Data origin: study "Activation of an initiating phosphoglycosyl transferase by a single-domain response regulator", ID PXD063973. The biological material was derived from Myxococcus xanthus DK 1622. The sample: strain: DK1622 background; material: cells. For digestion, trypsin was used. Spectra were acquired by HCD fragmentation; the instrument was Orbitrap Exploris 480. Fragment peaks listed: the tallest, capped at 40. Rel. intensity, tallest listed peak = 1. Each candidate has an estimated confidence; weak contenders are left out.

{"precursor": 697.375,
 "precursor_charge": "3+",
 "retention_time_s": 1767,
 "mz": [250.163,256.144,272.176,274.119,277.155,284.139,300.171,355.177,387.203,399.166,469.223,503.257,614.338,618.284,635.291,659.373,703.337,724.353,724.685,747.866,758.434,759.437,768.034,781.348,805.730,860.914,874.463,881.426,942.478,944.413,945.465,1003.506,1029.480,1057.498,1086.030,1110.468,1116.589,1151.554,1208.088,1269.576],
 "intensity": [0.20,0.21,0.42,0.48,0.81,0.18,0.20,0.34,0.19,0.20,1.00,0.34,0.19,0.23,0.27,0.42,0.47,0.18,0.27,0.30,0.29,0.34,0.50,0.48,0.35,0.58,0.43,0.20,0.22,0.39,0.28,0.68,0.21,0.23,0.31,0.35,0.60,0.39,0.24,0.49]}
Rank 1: RGFPVGPSSGLNYVAAVEAAK (60%)
Measured neutral mass: 2089.103 Da
Peak identities: 659.373 [y7]; 758.434 [y8]; 614.338 [b6]; 942.478 [b10]
Another precursor seems to contribute: VSWLMLEAHPEPKPDLYYDAQER, charge 4, m/z 697.59; its peaks: 503.257 [y4]; 618.284 [y5]; 781.348 [y6]; 944.413 [y7]; 1057.498 [y8]; 1269.576 [y10]